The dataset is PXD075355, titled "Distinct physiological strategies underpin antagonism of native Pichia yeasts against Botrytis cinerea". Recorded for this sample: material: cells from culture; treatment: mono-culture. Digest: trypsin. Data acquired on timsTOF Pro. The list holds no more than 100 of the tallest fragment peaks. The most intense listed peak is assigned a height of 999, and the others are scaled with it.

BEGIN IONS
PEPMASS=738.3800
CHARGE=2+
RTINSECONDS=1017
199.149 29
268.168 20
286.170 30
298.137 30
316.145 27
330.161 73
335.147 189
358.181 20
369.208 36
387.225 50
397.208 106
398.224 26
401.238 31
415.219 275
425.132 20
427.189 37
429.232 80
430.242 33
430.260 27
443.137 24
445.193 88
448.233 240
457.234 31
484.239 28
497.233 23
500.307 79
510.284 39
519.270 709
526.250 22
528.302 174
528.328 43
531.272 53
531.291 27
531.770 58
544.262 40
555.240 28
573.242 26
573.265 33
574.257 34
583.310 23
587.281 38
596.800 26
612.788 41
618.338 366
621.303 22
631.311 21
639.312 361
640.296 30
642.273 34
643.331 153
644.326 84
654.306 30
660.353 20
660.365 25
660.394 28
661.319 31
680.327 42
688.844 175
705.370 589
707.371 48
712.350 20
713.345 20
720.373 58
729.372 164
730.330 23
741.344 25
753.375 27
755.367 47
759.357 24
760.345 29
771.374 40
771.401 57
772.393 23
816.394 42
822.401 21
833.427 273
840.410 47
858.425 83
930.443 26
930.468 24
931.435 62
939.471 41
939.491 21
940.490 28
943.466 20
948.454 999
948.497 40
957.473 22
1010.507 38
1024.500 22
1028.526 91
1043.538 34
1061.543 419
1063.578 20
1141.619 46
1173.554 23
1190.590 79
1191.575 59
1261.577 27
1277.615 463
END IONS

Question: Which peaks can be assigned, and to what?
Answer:
m/z 335.147: y2
m/z 448.233: y3
m/z 519.270: y4
m/z 618.338: y5
m/z 705.370: y6
m/z 833.427: y7
m/z 948.454: y8
m/z 1061.543: y9
m/z 531.272: y9++
m/z 1190.590: y10
m/z 1277.615: y11
m/z 639.312: y11++
m/z 688.844: y12++
m/z 415.219: b4
m/z 528.302: b5
m/z 643.331: b6
m/z 858.425: b8
m/z 1028.526: b10
m/z 1141.619: b11
m/z 816.394: y7-NH3
m/z 930.443: y8-H2O
m/z 931.435: y8-NH3
m/z 1043.538: y9-H2O
m/z 1173.554: y10-NH3
m/z 587.281: y10-NH3++
m/z 680.327: y12-NH3++
m/z 268.168: b3-H2O
m/z 397.208: b4-H2O
m/z 753.375: b7-H2O
m/z 840.410: b8-H2O
m/z 939.471: b9-H2O
m/z 1010.507: b10-H2O
m/z 387.225: a4
m/z 500.307: a5
m/z 729.372: p-H2O++
m/z 429.232: internal VSEI
m/z 445.193: internal SEID
m/z 531.770: y9++ 13C

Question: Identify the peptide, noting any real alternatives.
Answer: {"VVSEIDQSVAIC(cam)R": 0.99}

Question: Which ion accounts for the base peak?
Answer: The ion y8 gives the peak at m/z 948.454; it corresponds to the last 8 residues (DQSVAICR), charge 1+.

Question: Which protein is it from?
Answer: Cytochrome b-c1 complex subunit Rieske, mitochondrial (BOH78_3462, A0A1V2LJP4, Pichia kudriavzevii), residues 244 to 256 (other genes whose proteins hold it: 4).